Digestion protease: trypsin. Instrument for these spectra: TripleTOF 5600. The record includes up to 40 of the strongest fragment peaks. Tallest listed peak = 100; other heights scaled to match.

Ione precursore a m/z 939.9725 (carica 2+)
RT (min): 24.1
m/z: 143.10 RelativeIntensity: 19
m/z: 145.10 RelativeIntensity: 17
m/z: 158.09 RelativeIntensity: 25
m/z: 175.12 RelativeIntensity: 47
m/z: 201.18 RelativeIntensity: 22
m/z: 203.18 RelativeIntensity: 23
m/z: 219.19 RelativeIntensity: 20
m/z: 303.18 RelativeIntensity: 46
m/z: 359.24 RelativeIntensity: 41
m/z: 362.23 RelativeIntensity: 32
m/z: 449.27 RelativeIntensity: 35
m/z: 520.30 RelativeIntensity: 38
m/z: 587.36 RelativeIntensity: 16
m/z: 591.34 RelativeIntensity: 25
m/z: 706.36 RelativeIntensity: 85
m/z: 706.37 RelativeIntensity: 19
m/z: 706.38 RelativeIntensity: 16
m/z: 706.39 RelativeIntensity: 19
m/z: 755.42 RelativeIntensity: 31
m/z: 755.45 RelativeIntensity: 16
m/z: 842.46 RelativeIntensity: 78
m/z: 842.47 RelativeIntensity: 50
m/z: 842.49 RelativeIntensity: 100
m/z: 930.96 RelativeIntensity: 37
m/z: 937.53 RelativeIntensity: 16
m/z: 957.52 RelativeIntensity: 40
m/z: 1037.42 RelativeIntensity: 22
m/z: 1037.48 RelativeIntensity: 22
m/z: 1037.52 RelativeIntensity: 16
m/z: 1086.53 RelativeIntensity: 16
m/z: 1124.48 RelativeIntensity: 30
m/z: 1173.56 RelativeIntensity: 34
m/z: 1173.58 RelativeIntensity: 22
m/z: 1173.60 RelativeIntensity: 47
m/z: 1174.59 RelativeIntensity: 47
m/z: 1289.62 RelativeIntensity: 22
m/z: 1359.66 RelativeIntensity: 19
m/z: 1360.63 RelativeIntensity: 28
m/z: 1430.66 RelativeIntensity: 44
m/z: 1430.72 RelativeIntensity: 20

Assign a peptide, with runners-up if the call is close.
(+304.21)-GSAADSEDSPAVEAIR (very high, 99%)

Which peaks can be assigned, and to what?
* 175.12 = y1
* 359.24 = y3
* 755.45 = y7
* 842.47 = y8
* 1086.53 = y10
* 1173.58 = y11
* 1359.66 = y13
* 1430.66 = y14
* 362.23 = b1
* 449.27 = b2
* 520.30 = b3
* 591.34 = b4
* 706.37 = b5
* 1037.48 = b8
* 158.09 = y1-NH3
* 930.96 = prec-H2O 2+

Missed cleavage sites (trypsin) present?
No missed cleavages.